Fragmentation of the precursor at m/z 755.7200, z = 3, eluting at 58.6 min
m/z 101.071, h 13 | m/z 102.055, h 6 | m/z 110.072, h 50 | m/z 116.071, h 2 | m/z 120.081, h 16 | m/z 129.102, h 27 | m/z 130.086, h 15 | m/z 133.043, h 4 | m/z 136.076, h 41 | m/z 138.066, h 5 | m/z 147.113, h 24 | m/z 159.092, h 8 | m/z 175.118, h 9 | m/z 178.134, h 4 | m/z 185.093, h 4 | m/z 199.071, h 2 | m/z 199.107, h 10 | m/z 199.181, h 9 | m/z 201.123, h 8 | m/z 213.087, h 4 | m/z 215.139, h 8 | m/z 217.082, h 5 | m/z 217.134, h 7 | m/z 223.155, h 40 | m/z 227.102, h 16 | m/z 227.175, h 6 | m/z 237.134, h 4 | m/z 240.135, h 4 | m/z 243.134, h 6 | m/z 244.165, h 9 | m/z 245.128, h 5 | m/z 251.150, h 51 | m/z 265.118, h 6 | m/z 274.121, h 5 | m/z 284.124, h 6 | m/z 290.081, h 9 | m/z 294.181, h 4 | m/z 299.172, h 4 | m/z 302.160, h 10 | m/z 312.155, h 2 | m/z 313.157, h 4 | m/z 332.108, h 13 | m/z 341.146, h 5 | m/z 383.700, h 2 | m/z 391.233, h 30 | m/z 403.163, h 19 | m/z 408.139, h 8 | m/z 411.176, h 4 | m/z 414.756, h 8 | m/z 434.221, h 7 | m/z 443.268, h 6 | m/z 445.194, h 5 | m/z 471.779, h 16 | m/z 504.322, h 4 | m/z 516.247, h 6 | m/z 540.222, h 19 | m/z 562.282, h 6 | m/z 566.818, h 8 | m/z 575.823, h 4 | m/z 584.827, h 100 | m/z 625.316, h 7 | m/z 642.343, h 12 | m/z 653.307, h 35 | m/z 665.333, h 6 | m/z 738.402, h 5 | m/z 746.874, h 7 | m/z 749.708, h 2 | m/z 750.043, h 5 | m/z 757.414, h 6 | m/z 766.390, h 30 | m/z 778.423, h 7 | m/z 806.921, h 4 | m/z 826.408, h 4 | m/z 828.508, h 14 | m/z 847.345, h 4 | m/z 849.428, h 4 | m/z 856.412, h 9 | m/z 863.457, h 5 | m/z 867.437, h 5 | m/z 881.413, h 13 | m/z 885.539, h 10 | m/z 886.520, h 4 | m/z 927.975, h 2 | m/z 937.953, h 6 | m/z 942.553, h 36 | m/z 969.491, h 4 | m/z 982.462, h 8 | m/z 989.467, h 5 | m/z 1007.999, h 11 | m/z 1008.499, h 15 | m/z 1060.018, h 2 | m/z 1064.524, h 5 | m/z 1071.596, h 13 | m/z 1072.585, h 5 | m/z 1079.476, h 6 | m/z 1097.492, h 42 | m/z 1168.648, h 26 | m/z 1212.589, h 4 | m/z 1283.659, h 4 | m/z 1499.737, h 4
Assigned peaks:
m/z 102.055: imm. E
m/z 110.072: imm. H
m/z 120.081: imm. F
m/z 129.102: y_1-H2O+
m/z 130.086: y_1-NH3+
m/z 133.043: imm. C(cam)
m/z 147.113: y_1+
m/z 185.093: internal-DP-CO
m/z 199.071: internal-TD-H2O
m/z 199.107: internal-PE-CO
m/z 199.181: internal-IL-CO
m/z 213.087: internal-DP
m/z 215.139: internal-LT
m/z 217.082: internal-TD
m/z 217.134: internal-PF-CO
m/z 223.155: a_2+
m/z 227.102: internal-PE
m/z 227.175: internal-IL
m/z 243.134: internal-EI
m/z 245.128: internal-PF
m/z 251.150: b_2+
m/z 274.121: internal-LC[+57.0215]
m/z 284.124: internal-PEG
m/z 290.081: internal-C[+57.0215]E
m/z 294.181: y_2+
m/z 332.108: internal-TDD
m/z 341.146: internal-PEGG
m/z 383.700: b_6++
m/z 391.233: y_3+
m/z 403.163: internal-LC[+57.0215]E
m/z 411.176: b_3+
m/z 414.756: y_7++
m/z 434.221: b_7++
m/z 443.268: y_8++
m/z 445.194: internal-LTDD
m/z 471.779: y_9++
m/z 504.322: y_4+
m/z 516.247: internal-LC[+57.0215]EI
m/z 540.222: b_4+
m/z 575.823: y_11-H2O++
m/z 584.827: y_11++
m/z 625.316: a_5+
m/z 642.343: y_12++
m/z 653.307: b_5+
m/z 749.708: prec-H2O+++
m/z 750.043: prec-NH3+++
m/z 766.390: b_6+
m/z 806.921: y_15++
m/z 828.508: y_7+
m/z 849.428: b_7-H2O+
m/z 863.457: y_16++
m/z 867.437: b_7+
m/z 881.413: b_16++
m/z 885.539: y_8+
m/z 927.975: y_17++
m/z 937.953: b_17++
m/z 942.553: y_9+
m/z 982.462: b_8+
m/z 1007.999: y_18++
m/z 1008.499: y_18++ 13C
m/z 1060.018: b_19++
m/z 1064.524: y_19++
m/z 1071.596: y_10+
m/z 1079.476: b_9-H2O+
m/z 1097.492: b_9+
m/z 1168.648: y_11+
m/z 1283.659: y_12+
m/z 1499.737: y_14+
Proposed sequence: HLC[+57.0215]EILTDDPEGGPARIPFK
Assignment confidence: 0.90
Competing matches: nothing close
PTMs: carbamidomethylation on C3
Formula: C100H157N27O31S
Calculated monoisotopic mass: 2264.1260 Da
Protein: Ropporin-1-like protein (ROPN1L, Q96C74)
Protein's organism: Homo sapiens
Residues the ladder does not order: P14-R16

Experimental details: Organism(s): Homo sapiens. The sample: material: ejaculated spermatozoa. Digestion was done with trypsin. Fragment ions were generated by HCD.